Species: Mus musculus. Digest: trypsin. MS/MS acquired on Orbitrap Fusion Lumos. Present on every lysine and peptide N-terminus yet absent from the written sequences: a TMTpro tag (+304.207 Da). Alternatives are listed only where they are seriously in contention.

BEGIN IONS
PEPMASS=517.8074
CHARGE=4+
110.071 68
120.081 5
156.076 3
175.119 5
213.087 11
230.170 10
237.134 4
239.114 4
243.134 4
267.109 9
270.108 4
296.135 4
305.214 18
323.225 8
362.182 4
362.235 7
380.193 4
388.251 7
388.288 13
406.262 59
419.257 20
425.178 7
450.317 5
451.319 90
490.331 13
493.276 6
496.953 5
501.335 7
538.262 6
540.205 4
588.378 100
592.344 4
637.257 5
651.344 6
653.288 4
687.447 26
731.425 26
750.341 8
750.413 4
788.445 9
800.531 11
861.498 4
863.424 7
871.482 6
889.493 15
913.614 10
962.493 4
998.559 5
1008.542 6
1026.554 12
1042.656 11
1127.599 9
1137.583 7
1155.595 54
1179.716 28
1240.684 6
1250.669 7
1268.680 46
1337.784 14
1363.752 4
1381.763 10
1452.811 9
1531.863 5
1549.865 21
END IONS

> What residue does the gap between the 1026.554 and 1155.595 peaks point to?
The gap comes to 129.041. The residue that fits is glutamate (E), residue mass 129.043.

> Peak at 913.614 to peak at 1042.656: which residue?
They sit 129.042 apart, and that matches glutamate (E) (residue mass 129.043).

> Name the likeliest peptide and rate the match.
TLPDGTHELIVHK
Confidence: confident

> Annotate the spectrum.
y1 at 451.319, y2 at 588.378, y3 at 687.447, y4 at 800.531, y5 at 913.614, y6 at 1042.656, y7 at 1179.716, y9 at 1337.784, y10 at 1452.811, y11 at 1549.865, b1 at 406.262, b4 at 731.425, b5 at 788.445, b6 at 889.493, b7 at 1026.554, b8 at 1155.595, b9 at 1268.680, b10 at 1381.763, y11-18 at 1531.863, b2-18 at 501.335, b6-18 at 871.482, b7-18 at 1008.542, b8-18 at 1137.583, b9-18 at 1250.669, b10-18 at 1363.752, a6 at 861.498, a7 at 998.559, a8 at 1127.599, a9 at 1240.684, int. PD at 213.087, int. VH at 237.134, int. TH at 239.114, int. EL at 243.134, int. HE at 267.109, int. PDG at 270.108, int. GTH at 296.135, int. HEL-18 at 362.182, int. HEL at 380.193, int. GTHE at 425.178, int. HELI at 493.276, int. PDGTHE at 637.257, immonium H at 110.071, whole tag at 305.214

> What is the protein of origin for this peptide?
Dedicator of cytokinesis protein 4 (Dock4, P59764), residues 517 to 529.

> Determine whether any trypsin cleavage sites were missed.
Missed cleavages: none.

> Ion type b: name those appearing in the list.
b1, b4, b5, b6, b7, b8, b9 and b10.